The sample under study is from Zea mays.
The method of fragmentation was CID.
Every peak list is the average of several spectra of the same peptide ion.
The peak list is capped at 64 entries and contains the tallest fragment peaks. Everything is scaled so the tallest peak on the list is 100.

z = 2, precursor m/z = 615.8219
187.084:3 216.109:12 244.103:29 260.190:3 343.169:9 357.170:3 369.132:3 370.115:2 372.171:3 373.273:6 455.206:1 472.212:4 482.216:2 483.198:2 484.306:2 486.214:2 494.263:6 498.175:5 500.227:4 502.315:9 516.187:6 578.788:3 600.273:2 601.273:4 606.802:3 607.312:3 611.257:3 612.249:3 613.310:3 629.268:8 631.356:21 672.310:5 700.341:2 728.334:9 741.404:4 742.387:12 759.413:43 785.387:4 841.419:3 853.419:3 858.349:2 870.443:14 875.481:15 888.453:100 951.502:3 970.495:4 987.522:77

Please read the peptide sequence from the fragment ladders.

Precursor m/z = 615.8219, charge = 2+, neutral mass = 1229.629 Da.

The y ladder begins at 19.018 (water plus a proton) and is read from the C-terminus:
y2 260.190: +241.172 = a gap consistent with K + L/I
y3 373.273: +113.083 = L/I
y4 502.315: +129.042 = E
y5 631.356: +129.041 = E
y6 759.413: +128.057 = Q
y7 888.453: +129.040 = E
y8 987.522: +99.069 = V
Between the last y ion and the whole peptide (MH+): 243.11 = a gap consistent with D + K, or G + W, or R + S

b ions in order from the N-terminus, measured from a proton (1.007):
b2 244.103: +243.096 = a gap consistent with D + Q, or E + N, or G + W
b3 343.169: +99.066 = V
b4 472.212: +129.043 = E
b5 600.273: +128.061 = Q
b7 858.349: +258.076 = tentatively E + E
Step from the last b ion to MH+ less water: 354.28 = a stretch of undetermined residues

From these steps alone: [243.096]VEQEEL[241.172]. L stands for leucine or isoleucine, which have the same mass.

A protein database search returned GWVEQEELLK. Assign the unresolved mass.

- GW: calculated 243.101, observed 243.096
- LK: calculated 241.179, observed 241.172
Whole peptide: calculated 1229.629 Da, measured 1229.629.

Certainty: near certain
Ion assignments:
216.11,a2
244.10,b2
260.19,y2
343.17,b3
357.17,internal VEQ
372.17,internal EEL
373.27,y3
472.21,b4
484.31,y4-H2O
486.21,internal VEQE
494.26,y8^2
500.23,internal QEEL
502.32,y4
516.19,internal EQEE
578.79,y9-NH3^2
600.27,b5
606.80,prec-H2O^2
607.31,prec-H2O^2 iso1
631.36,y5
741.40,y6-H2O
742.39,y6-NH3
759.41,y6
858.35,b7
870.44,y7-H2O
888.45,y7
970.50,y8-NH3
987.52,y8